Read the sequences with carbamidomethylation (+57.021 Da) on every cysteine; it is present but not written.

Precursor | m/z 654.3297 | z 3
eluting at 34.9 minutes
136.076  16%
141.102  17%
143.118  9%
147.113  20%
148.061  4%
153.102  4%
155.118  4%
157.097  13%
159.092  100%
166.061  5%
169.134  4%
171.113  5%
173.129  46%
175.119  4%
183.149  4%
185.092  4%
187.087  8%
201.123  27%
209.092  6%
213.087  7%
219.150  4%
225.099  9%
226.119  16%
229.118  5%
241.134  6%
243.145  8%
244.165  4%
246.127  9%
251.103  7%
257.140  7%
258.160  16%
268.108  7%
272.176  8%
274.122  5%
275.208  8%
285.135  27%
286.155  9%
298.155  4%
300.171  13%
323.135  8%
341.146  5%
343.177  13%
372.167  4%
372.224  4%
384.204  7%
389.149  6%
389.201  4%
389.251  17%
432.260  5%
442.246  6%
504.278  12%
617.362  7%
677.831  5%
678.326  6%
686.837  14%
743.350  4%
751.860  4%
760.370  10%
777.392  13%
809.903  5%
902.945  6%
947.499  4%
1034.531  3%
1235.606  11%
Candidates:
* [Carbamyl]-IWVFHSNSGLCLDNKK | 0.90
Calculated monoisotopic mass: 1959.9625 Da
Error: +2.4 ppm
Order not shown by the fragments: S6-N7, G9-L10
Peak identities: [(143.118, "GL-CO internal"), (147.113, "y1"), (157.097, "b1"), (159.092, "immonium W"), (171.113, "GL internal"), (201.123, "LD-CO internal"), (225.099, "HS internal"), (229.118, "LD internal"), (243.145, "NK internal"), (246.127, "LC-CO internal"), (257.140, "FH-CO internal"), (258.160, "WV-CO internal"), (274.122, "LC internal"), (275.208, "y2"), (285.135, "FH internal"), (286.155, "WV internal"), (343.177, "b2"), (372.167, "FHS internal"), (372.224, "y3-NH3"), (384.204, "VFH internal"), (389.149, "CLD internal"), (389.201, "y6^2"), (389.251, "y3"), (442.246, "b3"), (504.278, "y4"), (617.362, "y5"), (677.831, "y12-H2O^2"), (678.326, "y12-NH3^2"), (686.837, "y12^2"), (751.860, "y13-NH3^2"), (760.370, "y13^2"), (777.392, "y6"), (809.903, "y14^2"), (902.945, "y15^2"), (947.499, "y8"), (1034.531, "y9"), (1235.606, "y11")]

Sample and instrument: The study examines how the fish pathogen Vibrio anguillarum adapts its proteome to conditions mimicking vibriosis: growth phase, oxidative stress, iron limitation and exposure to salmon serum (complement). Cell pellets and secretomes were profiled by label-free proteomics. Conditions of this sample: organism: Vibrio anguillarum. Proteins were digested with trypsin. Tandem mass spectra were obtained on Q Exactive by means of HCD fragmentation.